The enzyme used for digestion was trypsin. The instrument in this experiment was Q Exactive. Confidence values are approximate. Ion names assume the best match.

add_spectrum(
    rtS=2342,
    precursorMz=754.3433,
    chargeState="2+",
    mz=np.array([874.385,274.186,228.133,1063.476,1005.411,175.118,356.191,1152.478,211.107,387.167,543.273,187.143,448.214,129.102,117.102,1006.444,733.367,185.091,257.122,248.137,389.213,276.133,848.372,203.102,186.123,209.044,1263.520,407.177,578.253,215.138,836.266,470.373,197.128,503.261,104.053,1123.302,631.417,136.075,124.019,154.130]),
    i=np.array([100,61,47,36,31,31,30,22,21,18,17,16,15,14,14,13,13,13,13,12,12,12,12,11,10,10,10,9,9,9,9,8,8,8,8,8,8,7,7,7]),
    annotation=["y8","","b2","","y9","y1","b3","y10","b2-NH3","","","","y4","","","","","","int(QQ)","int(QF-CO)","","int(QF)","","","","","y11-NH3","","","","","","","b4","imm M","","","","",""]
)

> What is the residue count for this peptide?
13 residues long.

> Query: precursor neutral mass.
1506.672 Da; that is (m/z − 1.00728) times 2.

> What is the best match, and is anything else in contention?
VQQFMPAEEGSER
Probability correct: 0.99
Other contenders: none in contention

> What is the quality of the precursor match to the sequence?
The theoretical m/z is 754.3459, which gives an error of -3.5 ppm.

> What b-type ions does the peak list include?
b2, b3 and b4.